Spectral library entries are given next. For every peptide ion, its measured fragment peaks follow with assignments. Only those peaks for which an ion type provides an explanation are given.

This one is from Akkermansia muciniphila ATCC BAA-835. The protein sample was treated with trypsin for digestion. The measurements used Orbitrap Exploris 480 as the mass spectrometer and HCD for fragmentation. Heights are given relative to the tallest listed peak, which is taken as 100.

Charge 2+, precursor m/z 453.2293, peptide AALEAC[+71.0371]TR
102.055 (3) immonium E
115.087 (22) a2
143.081 (19) b2
157.133 (9) int(AL-CO)
175.118 (5) y1
185.128 (5) int(AL)
215.139 (22) int(LE-CO)
243.134 (15) int(LE)
256.165 (7) b3
259.141 (2) y2-NH3
276.168 (4) y2
314.170 (3) int(ALE)
382.190 (4) y6^2+
385.206 (2) b4
433.188 (3) y3-NH3
450.213 (15) y3
504.226 (2) y4-NH3
521.250 (87) y4
632.282 (11) y5-H2O
650.292 (100) y5
763.377 (48) y6
834.409 (6) y7
Match confidence: probable, 90%